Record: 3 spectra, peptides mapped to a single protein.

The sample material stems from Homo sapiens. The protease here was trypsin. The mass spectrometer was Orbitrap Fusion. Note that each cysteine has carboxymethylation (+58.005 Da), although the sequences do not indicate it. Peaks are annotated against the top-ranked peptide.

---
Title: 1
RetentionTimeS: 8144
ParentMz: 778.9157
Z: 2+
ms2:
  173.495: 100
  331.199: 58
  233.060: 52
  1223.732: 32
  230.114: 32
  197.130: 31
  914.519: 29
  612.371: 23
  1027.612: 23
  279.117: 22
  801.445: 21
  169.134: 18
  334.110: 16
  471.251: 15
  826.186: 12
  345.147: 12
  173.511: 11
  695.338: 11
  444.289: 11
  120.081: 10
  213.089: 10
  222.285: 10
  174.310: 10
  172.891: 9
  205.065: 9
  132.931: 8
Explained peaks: 331.199 y3 +PSK, 444.289 y4 +L, 801.445 y7 +DEI, 914.519 y8 +I, 1027.612 y9 +I, 1223.732 y11 +PV, 612.371 y11 2+, 233.060 b2 +CA, 334.110 b3 +T, 205.065 a2, 169.134 int PV-CO, 197.130 int PV, 471.251 int IIDE
Sequences that fit:
- CATPVIIDEILPSK (confidence 99%)

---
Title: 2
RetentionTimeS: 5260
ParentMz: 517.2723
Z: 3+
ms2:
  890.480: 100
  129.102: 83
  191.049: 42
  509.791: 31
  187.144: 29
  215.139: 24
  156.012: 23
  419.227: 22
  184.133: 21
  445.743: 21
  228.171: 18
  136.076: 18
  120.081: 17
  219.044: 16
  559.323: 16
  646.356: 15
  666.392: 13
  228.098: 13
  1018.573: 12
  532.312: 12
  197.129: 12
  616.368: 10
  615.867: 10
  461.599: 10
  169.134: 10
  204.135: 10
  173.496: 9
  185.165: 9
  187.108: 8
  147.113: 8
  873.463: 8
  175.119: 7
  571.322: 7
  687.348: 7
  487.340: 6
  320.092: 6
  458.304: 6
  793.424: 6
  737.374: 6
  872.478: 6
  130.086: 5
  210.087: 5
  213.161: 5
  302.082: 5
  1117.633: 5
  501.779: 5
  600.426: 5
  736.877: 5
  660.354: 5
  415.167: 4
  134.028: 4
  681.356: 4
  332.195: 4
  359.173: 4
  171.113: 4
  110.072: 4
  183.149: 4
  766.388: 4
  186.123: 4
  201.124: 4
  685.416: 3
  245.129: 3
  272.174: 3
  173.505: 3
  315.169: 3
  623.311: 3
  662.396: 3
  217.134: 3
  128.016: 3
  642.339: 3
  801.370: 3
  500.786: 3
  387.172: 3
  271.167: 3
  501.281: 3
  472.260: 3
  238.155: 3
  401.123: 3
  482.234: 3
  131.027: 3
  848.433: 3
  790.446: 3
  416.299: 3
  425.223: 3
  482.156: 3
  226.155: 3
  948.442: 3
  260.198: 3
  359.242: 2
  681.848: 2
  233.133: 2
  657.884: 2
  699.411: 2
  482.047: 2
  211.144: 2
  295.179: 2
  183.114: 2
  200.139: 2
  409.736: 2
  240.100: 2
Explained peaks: 147.113 y1 +K, 204.135 y2 +G, 332.195 y3 +Q, 419.227 y4 +S, 532.312 y5 +L, 646.356 y6 +N, 793.424 y7 +F, 890.480 y8 +P, 445.743 y8 2+, 1018.573 y9 +K, 509.791 y9 2+, 1117.633 y10 +V, 559.323 y10 2+, 615.867 y11 2+ +I, 666.392 y12 2+ +T, 219.044 b2 +GC, 320.092 b3 +T, 129.102 y1-H2O, 130.086 y1-NH3, 186.123 y2-H2O, 187.108 y2-NH3, 315.169 y3-NH3, 500.786 y9-H2O 2+, 501.281 y9-NH3 2+, 657.884 y12-NH3 2+, 302.082 b3-H2O, 415.167 b4-H2O, 642.339 b6-H2O, 191.049 a2, 183.114 int LS-H2O, 185.165 int IV-CO, 187.144 int TI-CO, 197.129 int TI-H2O, 201.124 int LS, 213.161 int IV, 215.139 int TI, 217.134 int PF-CO, 226.155 int KP, 228.171 int VK, 245.129 int PF, 359.173 int PFN, 472.260 int PFNL, 687.348 int PFNLSQ, 120.081 immonium F, 616.368 y11 2+ isotope
Sequences that fit:
- GCTIVKPFNLSQGK (confidence 99%)

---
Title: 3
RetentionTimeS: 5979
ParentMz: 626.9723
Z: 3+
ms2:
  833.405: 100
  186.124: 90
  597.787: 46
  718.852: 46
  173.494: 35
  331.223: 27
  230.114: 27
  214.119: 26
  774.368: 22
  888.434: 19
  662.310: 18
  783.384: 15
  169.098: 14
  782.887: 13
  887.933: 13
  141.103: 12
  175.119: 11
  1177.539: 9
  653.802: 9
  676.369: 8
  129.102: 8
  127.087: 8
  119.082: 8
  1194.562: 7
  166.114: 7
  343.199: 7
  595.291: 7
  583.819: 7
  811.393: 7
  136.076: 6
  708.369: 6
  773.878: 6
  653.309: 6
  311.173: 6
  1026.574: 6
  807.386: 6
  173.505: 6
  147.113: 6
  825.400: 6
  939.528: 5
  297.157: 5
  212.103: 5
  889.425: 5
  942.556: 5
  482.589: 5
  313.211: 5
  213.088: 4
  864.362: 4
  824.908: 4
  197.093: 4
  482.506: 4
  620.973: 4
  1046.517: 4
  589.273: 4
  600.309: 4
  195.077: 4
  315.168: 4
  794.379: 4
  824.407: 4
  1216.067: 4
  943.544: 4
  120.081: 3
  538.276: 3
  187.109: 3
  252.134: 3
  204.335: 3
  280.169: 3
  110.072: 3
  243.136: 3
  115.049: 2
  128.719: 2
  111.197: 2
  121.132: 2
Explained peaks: 175.119 y1 +R, 331.223 y2 +R, 166.114 y2 2+, 1194.562 y9, 597.787 y9 2+, 662.310 y10 2+ +E, 718.852 y11 2+ +I, 782.887 y12 2+ +Q, 833.405 y13 2+ +T, 214.119 b2 +NV, 315.168 b3 +T, 313.211 y2-H2O, 1177.539 y9-NH3, 589.273 y9-NH3 2+, 653.309 y10-H2O 2+, 653.802 y10-NH3 2+, 773.878 y12-H2O 2+, 774.368 y12-NH3 2+, 824.407 y13-H2O 2+, 824.908 y13-NH3 2+, 197.093 b2-NH3, 297.157 b3-H2O, 186.124 a2, 620.973 precursor-H2O 3+, 212.103 int TQ-H2O, 230.114 int TQ, 243.136 int IE, 343.199 int TQI, 120.081 immonium F, 783.384 y12 2+ isotope
Sequences that fit:
- NVTQIEPFCLETDRR (confidence 99%)

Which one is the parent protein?
Targeting protein for Xklp2 (TPX2, Q9ULW0).

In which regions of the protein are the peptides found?
CATPVIIDEILPSK (145-158), GCTIVKPFNLSQGK (300-313), NVTQIEPFCLETDRR (586-600).

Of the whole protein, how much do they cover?
6% of the sequence (43 out of 747 residues).